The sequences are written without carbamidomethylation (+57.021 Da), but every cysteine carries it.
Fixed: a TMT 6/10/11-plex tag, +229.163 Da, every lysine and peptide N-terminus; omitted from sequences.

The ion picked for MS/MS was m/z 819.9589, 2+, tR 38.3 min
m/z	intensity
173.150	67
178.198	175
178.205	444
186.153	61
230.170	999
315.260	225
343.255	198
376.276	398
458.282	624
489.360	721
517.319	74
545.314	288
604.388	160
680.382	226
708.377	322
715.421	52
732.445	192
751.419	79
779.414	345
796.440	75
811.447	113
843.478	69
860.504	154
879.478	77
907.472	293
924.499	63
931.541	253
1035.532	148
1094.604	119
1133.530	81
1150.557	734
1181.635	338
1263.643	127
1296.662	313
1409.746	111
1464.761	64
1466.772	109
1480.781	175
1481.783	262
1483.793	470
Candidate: IDSYAQQDLK
Reliability: 0.99
Mods: only the fixed ones
Molecular formula: C67[13C]8H121N15[15N]2O23
Theoretical neutral mass: 1637.9030 Da
Source protein: Tetraspanin-4 (Tspan4, Q9DCK3)
Location: 111-120
Protein's organism: Mus musculus
Residues the ladder does not order: none
Peak assignments: 230.170 -> tag ion, 315.260 -> a1, 343.255 -> b1, 376.276 -> y1, 458.282 -> b2, 489.360 -> y2, 517.319 -> a3, 545.314 -> b3, 604.388 -> y3, 680.382 -> a4, 708.377 -> b4, 715.421 -> y4-NH3, 732.445 -> y4, 751.419 -> a5, 779.414 -> b5, 811.447 -> prec-NH3(2+), 843.478 -> y5-NH3, 860.504 -> y5, 879.478 -> a6, 907.472 -> b6, 931.541 -> y6, 1035.532 -> b7, 1094.604 -> y7, 1133.530 -> b8-NH3, 1150.557 -> b8, 1181.635 -> y8, 1263.643 -> b9, 1296.662 -> y9

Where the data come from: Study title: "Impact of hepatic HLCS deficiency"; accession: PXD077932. The sample comes from Mus musculus. Conditions of this sample: run type: fraction series; material: liver; genotype: Hlcs floxed; time: 24 h fasted; tmt mix: eGFP-injected control and iCre-injected Hlcs liver knockout; fraction: 2. Proteolysis: trypsin. Spectra from Orbitrap Fusion Lumos, fragmentation method HCD.